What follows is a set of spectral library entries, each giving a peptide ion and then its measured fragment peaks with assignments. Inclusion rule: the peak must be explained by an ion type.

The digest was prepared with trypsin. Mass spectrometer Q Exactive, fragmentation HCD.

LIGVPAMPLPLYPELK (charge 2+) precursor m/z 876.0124
129.1022	16	y1-H2O
136.0755	11	imm Y
141.1020	7	int. PA-CO
169.0969	30	int. PA
183.1487	4	int. PL-CO
199.1802	45	a2
211.1437	5	int. PL
227.1750	57	b2
260.1964	5	y2
270.1803	8	int. IGV
284.1964	82	b3
300.1363	19	int. PAM
355.2697	52	a4
374.2080	4	int. PLY
383.2652	15	b4
413.2184	3	int. AMPL
421.2801	4	int. PLPL
486.2923	20	y4
510.2745	7	int. PAMPL
584.3456	7	int. PLPLY
600.8376	7	y10++
649.3558	6	y5
682.3996	4	b7
684.8830	19	y12++
859.4929	31	y7
972.5809	3	y8
1069.6289	54	y9
1200.6678	9	y10
1271.7114	5	y11
1368.7590	100	y12
1524.8488	6	y14
Confidence: almost certain, 99%

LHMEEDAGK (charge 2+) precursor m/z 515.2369
84.0449	9	imm E-H2O
84.0813	67	imm K-NH3
86.0969	45	imm L/I
88.0398	4	imm D
102.0553	5	imm E
110.0714	29	imm H
129.1021	93	y1-H2O
130.0859	24	y1-NH3
147.1123	40	y1
186.1234	8	y2-H2O
204.1343	20	y2
223.1549	27	a2
251.1497	100	b2
275.1709	43	y3
382.1903	14	b3
390.1973	10	y4
458.6940	88	y8++
519.2416	3	y5
648.2818	17	y6
755.3042	6	b6
779.3219	79	y7
Confidence: almost certain, 99%

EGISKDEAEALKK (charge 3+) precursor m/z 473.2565
102.0552	48	a1
129.1021	100	y1-H2O
130.0860	15	y1-NH3
143.1175	7	int. GI-CO
147.1125	24	y1
159.0762	3	a2
169.0599	13	b2-H2O
171.1126	7	int. GI
173.0913	3	int. EA-CO
187.0708	6	b2
198.1240	5	int. SK-H2O
201.0858	9	int. EA
216.1340	12	int. SK
217.0823	3	int. DE-CO
230.1675	13	y4++
242.1853	12	int. LK
245.0764	2	int. DE
257.1967	2	y2-H2O
258.1815	1	y2-NH3
272.1243	3	int. AEA
275.2075	28	y2
282.1444	8	b3-H2O
285.6835	17	y5-H2O++
294.6898	2	y5++
313.2217	2	int. ALK
330.2049	9	y6++
331.1606	8	int. SKD
369.1773	10	b4-H2O
373.1689	3	int. KDE
385.7217	5	y7-H2O++
388.2904	19	y3
442.2616	2	int. EALK
444.2069	6	int. KDEA
452.2397	2	y8++
459.3276	51	y4
460.2021	8	int. SKDE
467.2520	15	parent-H2O+++
497.2689	2	b5-H2O
507.7811	3	y9-NH3++
516.2894	11	y9++
550.8019	11	y10-H2O++
559.8051	41	y10++
570.3557	9	y5-H2O
588.3698	35	y5
612.2957	24	b6-H2O
616.3458	5	y11++
636.3273	6	b12++
644.8531	10	y12++
645.3587	10	y12++ M+1
659.4042	16	y6
741.3391	42	b7-H2O
788.4443	6	y7
812.3793	18	b8-H2O
885.4605	2	y8-H2O
903.4775	16	y8
941.4117	5	b9-H2O
Confidence: almost certain, 99%

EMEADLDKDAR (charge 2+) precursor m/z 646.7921
102.0552	22	a1
158.0921	16	y1-NH3
175.1187	41	y1
233.0949	30	a2
243.0800	13	b2-H2O
246.1557	100	y2
261.0897	17	b2
315.1659	12	int. KDA
359.1960	10	y6++
372.1214	13	b3-H2O
452.2275	13	y8++
489.2769	17	y4
516.7494	22	y9++
558.1867	10	b5-H2O
582.2699	10	y10++
604.2985	23	y5
637.7827	79	parent-H2O++
717.3875	16	y6
832.4161	26	y7
903.4496	31	y8
1029.4114	13	b9-H2O
1032.4868	19	y9
1047.4257	16	b9
Confidence: almost certain, 99%

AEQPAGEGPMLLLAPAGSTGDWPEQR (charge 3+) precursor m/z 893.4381
201.0867	12	b2
226.1184	26	int. PAG
297.1565	17	int. QPA
329.1462	21	b3
529.2718	40	y4
650.7985	53	y12++
686.3198	16	y13++
715.3533	36	y5
887.4000	19	y7
968.4028	11	b10
988.4503	13	y8
1075.4874	13	y9
1081.4973	27	b11
1132.5026	26	y10
1194.5806	35	b12
1300.5927	100	y12
1371.6331	14	y13
1378.7013	15	b14
1484.7197	10	y14
Confidence: almost certain, 99%